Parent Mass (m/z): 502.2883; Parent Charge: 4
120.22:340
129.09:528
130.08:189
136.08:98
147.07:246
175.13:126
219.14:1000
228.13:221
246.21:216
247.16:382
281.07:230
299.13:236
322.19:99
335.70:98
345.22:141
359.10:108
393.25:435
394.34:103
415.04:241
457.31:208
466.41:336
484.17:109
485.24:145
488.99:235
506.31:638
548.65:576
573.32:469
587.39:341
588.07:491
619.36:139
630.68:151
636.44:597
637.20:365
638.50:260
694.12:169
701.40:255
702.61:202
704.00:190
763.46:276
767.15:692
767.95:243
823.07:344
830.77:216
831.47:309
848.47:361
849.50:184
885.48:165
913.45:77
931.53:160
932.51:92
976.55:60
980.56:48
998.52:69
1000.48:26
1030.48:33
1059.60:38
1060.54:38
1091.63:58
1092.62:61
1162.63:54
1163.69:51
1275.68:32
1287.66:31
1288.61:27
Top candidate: VFVQKEIADKFINEVVK
Est. probability: 99%
Chemical formula: C94H152N22O26 | Monoisotopic mass: 2005.1248 Da | Bonds covered: 11 of 16 | Protein match: 4-trimethylaminobutyraldehyde dehydrogenase (Aldh9a1, Q9JLJ2) | Location: 294-310
Peak assignments:
120.22,imm F
129.09,y1-H2O
147.07,y1
219.14,a2
228.13,y2-H2O
246.21,y2
247.16,b2
345.22,y3
457.31,b4-NH3 or y4-NH3
488.99,y8^2
587.39,y15^3
636.44,y16^3
638.50,y11^2
701.40,y6
767.15,y13^2 or b13^2
848.47,y7
849.50,y7 M+1
976.55,y8
1030.48,b9
1091.63,y9
1162.63,y10
1275.68,y11
1287.66,b11-H2O
1288.61,b11-H2O M+1

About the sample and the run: Sampled organism(s): Mus musculus. Experimental condition: strain: C57BL/6; material: jejunum enterocytes. Proteolysis was carried out with trypsin. Fragmentation method: HCD. The fragment scans are low resolution (about ±0.5 m/z).